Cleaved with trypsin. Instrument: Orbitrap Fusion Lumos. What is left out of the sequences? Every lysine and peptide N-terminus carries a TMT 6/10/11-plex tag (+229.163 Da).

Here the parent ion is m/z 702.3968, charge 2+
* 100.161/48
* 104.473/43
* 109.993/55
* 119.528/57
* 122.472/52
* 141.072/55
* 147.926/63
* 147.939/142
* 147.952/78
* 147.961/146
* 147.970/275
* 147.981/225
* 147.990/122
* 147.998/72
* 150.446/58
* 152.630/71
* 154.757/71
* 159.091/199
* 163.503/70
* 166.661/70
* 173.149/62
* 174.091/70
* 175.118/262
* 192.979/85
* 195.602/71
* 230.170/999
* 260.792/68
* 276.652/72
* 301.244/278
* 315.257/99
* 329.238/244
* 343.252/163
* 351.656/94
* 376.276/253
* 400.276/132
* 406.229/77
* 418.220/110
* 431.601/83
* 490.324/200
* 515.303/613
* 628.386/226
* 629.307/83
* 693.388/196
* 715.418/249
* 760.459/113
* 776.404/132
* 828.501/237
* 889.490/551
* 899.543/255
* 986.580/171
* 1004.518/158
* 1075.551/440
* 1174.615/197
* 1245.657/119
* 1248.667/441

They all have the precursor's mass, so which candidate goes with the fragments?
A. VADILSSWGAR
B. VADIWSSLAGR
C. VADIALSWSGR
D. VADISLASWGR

D
Matched ions (b and y): 10 for A, 9 for B, 10 for C and 14 for D.

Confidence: 0.99
Annotation:
y1: 175.118
y3: 418.220
y7: 776.404
y8: 889.490
y9: 1004.518
y10: 1075.551
b1: 329.238
b2: 400.276
b3: 515.303
b4: 628.386
b5: 715.418
b6: 828.501
b7: 899.543
b8: 986.580
a1: 301.244
p-H2O^2: 693.388
immonium W: 159.091
cleaved tag: 230.170